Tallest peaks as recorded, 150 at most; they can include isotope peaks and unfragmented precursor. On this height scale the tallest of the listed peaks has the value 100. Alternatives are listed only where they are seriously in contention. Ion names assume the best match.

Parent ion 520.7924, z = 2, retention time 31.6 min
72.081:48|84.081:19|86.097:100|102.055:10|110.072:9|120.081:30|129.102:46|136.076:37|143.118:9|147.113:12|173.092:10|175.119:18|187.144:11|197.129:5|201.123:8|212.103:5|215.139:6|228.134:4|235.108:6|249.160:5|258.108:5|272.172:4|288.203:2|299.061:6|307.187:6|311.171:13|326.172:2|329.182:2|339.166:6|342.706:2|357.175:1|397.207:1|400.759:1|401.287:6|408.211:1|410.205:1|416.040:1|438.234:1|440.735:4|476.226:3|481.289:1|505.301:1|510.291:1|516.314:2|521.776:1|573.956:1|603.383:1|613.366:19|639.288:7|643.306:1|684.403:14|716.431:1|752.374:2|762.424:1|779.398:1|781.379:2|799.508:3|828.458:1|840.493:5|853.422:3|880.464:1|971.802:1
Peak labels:
  175.119 y1
  288.203 y2
  401.287 y3
  516.314 y4
  613.366 y5
  307.187 y5(2+)
  684.403 y6
  342.706 y6(2+)
  840.493 y8
  258.108 b3
  357.175 b4
  339.166 b4-H2O
  410.205 b5-H2O
  102.055 a1
  173.092 a2
  329.182 a4
  228.134 AGV internal
  326.172 PDL internal
  397.207 APDL internal
  72.081 immonium V
  86.097 immonium L/I
Putative peptide: EAGVAPDLIR
Est. probability: 99%
Mods: none | Chemical formula: C45H77N13O15 | Theoretical neutral mass: 1039.5662 Da | Error: +3.9 ppm | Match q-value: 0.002 | Precursor neutral mass: 1039.570 Da

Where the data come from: The protease used was trypsin. These spectra were measured on Q Exactive HF.